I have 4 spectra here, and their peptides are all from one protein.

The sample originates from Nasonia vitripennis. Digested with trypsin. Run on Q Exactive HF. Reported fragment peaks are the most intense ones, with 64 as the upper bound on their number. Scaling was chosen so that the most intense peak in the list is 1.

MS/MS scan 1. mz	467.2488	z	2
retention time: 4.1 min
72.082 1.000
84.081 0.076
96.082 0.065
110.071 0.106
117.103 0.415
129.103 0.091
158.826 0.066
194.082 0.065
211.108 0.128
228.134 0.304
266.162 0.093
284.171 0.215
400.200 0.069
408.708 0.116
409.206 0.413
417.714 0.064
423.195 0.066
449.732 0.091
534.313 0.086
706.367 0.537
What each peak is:
284.17  y_2 +HK
534.31  y_4 +LH
706.37  y_6 +GD
417.71  y_7 2+ +Q
228.13  b_2 +VQ
129.10  y_1-H2O
266.16  y_2-H2O
408.71  y_7-H2O 2+
211.11  b_2-NH3
72.08  immonium V
84.08  immonium K-NH3
110.07  immonium H
Proposed sequence: VQGDLHHK [very strong]

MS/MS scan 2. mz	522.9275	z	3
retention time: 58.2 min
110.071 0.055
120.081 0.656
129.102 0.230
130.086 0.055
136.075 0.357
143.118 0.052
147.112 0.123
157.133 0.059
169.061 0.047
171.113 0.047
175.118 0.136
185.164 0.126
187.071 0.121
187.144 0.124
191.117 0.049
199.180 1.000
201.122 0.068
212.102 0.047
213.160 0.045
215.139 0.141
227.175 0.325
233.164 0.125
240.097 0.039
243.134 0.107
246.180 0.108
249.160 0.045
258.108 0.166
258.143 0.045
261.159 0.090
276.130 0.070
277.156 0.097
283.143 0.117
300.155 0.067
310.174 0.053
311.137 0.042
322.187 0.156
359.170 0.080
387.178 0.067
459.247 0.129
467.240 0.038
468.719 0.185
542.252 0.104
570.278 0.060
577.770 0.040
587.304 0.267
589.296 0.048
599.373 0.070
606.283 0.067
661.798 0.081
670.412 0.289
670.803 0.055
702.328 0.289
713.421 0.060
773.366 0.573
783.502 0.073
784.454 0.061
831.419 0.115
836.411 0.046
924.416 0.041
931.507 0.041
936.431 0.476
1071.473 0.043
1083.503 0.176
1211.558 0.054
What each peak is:
175.12  y_1 +R
322.19  y_2 +F
459.25  y_3 +H
587.30  y_4 +Q
702.33  y_5 +D
773.37  y_6 +A
936.43  y_7 +Y
468.72  y_7 2+
1083.50  y_8 +F
542.25  y_8 2+
577.77  y_9 2+ +A
1211.56  y_10 +G
606.28  y_10 2+
670.80  y_11 2+ +E
227.18  b_2 +LL
570.28  y_4-NH3
661.80  y_11-H2O 2+
199.18  a_2
169.06  internal EG-H2O
187.07  internal EG
215.14  internal LE-CO
240.10  internal EGA-H2O
243.13  internal LE
258.11  internal EGA
283.14  internal FY-CO
300.16  internal LEG
311.14  internal FY
110.07  immonium H
120.08  immonium F
136.08  immonium Y
Proposed sequence: LLEGAFYADQHFR [very strong]

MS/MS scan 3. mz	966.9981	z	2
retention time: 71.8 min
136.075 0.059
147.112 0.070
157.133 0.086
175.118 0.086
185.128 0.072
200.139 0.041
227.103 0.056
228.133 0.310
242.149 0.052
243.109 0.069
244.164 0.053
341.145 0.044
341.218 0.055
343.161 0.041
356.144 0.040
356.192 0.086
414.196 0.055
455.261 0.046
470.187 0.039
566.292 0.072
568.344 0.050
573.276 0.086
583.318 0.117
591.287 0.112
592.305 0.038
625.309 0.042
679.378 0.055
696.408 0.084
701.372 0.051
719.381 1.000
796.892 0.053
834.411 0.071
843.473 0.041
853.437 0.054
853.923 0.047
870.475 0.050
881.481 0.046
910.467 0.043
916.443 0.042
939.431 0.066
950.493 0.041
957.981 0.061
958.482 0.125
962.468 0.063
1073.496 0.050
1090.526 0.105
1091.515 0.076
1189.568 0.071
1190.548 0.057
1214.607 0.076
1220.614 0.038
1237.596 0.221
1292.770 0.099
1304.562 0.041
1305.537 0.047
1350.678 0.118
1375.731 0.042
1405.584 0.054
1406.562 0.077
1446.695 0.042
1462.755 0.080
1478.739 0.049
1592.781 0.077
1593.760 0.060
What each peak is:
147.11  y_1 +K
719.38  y_6
834.41  y_7 +D
962.47  y_8 +Q
1090.53  y_9 +Q
1237.60  y_10 +F
1350.68  y_11 +L
1478.74  y_12 +Q
1592.78  y_13 +N
796.89  y_13 2+
853.44  y_14 2+ +I
910.47  y_15 2+ +N
228.13  b_2 +IN
341.22  b_3 +I
455.26  b_4 +N
583.32  b_5 +Q
696.41  b_6 +L
843.47  b_7 +F
1214.61  b_10 +QQD
701.37  y_6-H2O
1073.50  y_9-NH3
566.29  b_5-NH3
679.38  b_6-NH3
200.14  a_2
958.48  precursor-NH3 2+
242.15  internal QL
243.11  internal NQ
341.15  internal QDP
356.19  internal INQ
573.28  internal PGRFD
Proposed sequence: ININQLFQQDPGRFDK [very strong]
Looks chimeric with: AINDLTDSYGQEWTYR, 2+, precursor 966.44. Ions: y_1 175.12, b_2 185.13, b_4 414.20, y_4 625.31, y_7 939.43, y_10 1304.56

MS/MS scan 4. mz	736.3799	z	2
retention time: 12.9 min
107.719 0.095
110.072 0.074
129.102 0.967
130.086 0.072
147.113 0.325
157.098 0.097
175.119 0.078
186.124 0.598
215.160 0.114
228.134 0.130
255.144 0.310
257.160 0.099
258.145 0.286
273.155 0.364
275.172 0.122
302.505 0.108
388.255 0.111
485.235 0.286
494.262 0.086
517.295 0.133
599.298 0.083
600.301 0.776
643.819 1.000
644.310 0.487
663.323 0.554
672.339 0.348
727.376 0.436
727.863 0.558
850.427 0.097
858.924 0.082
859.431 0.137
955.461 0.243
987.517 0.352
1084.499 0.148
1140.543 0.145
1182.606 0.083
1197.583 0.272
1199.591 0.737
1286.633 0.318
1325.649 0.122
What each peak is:
147.11  y_1 +K
275.17  y_2 +Q
388.26  y_3 +L
517.30  y_4 +E
987.52  y_8
494.26  y_8 2+
1199.59  y_10 +PD
600.30  y_10 2+
1286.63  y_11 +S
643.82  y_11 2+
186.12  b_2 +GK
273.16  b_3 +S
485.24  b_5 +PD
955.46  b_9
1084.50  b_10 +E
1197.58  b_11 +L
599.30  b_11 2+
1325.65  b_12 +Q
663.32  b_12 2+
129.10  y_1-H2O
130.09  y_1-NH3
257.16  y_2-H2O
258.15  y_2-NH3
255.14  b_3-H2O
727.38  precursor-H2O 2+
727.86  precursor-NH3 2+
Proposed sequence: GKSPDQARDELQK [very strong]

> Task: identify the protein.
Glucose-6-phosphate isomerase (100115189, A0A7M6UW58).

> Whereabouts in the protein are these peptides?
ININQLFQQDPGRFDK (27-42), LLEGAFYADQHFR (299-311), VQGDLHHK (419-426), GKSPDQARDELQK (442-454).

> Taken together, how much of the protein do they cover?
The coverage comes to 50 of 557 residues, or 9%.